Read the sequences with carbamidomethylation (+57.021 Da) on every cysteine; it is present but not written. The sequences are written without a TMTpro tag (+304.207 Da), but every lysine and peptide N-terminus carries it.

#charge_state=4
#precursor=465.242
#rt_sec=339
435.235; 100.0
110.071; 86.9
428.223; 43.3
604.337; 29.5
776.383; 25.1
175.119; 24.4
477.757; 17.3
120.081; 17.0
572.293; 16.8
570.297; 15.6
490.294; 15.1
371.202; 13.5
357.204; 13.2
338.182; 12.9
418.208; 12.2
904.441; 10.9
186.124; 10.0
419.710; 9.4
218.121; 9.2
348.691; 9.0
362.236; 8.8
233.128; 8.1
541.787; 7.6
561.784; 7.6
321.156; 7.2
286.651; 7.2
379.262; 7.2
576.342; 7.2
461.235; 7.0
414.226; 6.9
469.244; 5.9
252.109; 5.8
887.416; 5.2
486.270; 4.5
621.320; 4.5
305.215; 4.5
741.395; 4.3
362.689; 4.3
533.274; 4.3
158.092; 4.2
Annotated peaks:
y3	435.235
imm H	110.071
b5(2+)	428.223
b3	604.337
y6	776.383
y1	175.119
b6(2+)	477.757
imm F	120.081
y4	572.293
b8(2+)	570.297
b2	490.294
b4(2+)	371.202
y2	338.182
y3-17	418.208
y7	904.441
b5-17(2+)	419.710
y3(2+)	218.121
b1	362.236
b7(2+)	541.787
b8-17(2+)	561.784
y2-17	321.156
y4(2+)	286.651
a3	576.342
b6-17(2+)	469.244
internal NH	252.109
y7-17	887.416
intact tag	305.215
b4	741.395
b4-17(2+)	362.689
b7-17(2+)	533.274
y1-17	158.092
Peptide call: GQNHNVQGFHPYR
P(correct): 99%
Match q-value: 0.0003; Protein: DAZ-associated protein 1 (Dazap1, Q9JII5); Location: 393-405; Organism: Mus musculus; Order taken from the database: none

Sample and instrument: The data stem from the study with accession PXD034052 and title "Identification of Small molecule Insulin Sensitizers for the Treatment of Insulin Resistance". Derived from Mus musculus. Protease used: trypsin. Instrument = Orbitrap Eclipse; fragmentation = HCD.